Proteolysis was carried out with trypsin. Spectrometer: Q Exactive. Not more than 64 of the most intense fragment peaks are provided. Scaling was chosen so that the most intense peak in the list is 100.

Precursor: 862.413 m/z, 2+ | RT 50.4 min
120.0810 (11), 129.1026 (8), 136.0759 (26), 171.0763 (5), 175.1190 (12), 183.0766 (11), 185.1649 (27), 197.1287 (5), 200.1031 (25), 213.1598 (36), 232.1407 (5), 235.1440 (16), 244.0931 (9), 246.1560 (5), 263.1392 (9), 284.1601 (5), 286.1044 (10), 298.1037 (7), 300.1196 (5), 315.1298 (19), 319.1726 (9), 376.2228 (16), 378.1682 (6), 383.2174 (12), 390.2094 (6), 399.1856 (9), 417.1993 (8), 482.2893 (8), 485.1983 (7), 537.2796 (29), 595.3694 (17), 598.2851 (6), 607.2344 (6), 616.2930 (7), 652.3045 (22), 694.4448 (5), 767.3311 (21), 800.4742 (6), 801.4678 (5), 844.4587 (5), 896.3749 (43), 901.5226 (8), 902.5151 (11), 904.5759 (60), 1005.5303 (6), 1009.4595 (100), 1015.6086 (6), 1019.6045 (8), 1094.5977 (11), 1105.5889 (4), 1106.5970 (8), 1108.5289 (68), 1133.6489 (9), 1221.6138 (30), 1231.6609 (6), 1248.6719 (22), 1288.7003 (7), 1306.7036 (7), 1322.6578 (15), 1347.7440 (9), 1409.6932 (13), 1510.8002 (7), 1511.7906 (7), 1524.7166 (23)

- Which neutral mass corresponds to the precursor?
  A neutral mass of 1722.811 Da follows from (m/z − 1.00728) × 2.

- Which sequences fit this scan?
  1. AQDSTLVLEDDFASGR [confident]

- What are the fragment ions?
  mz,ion
120.0810,imm F
175.1190,y1
183.0766,b2-NH3
185.1649,int LV-CO
200.1031,b2
213.1598,int LV
232.1407,y2
244.0931,int QD
298.1037,b3-NH3
315.1298,b3
319.1726,y3
390.2094,y4
417.1993,int DSTL
485.1983,b5-H2O
537.2796,y5
598.2851,b6-H2O
616.2930,b6
652.3045,y6
767.3311,y7
896.3749,y8
1009.4595,y9
1108.5289,y10
1221.6138,y11
1322.6578,y12
1409.6932,y13
1524.7166,y14

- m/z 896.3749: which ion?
  Ion: y8. m/z: 896.3749. Corresponds to the last 8 residues (EDDFASGR), charge 1+.

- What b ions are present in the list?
  b2, b3 and b6.

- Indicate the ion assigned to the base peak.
  m/z 1009.4595 represents y9, namely the last 9 residues (LEDDFASGR), charge 1+.

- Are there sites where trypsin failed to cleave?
  There are none.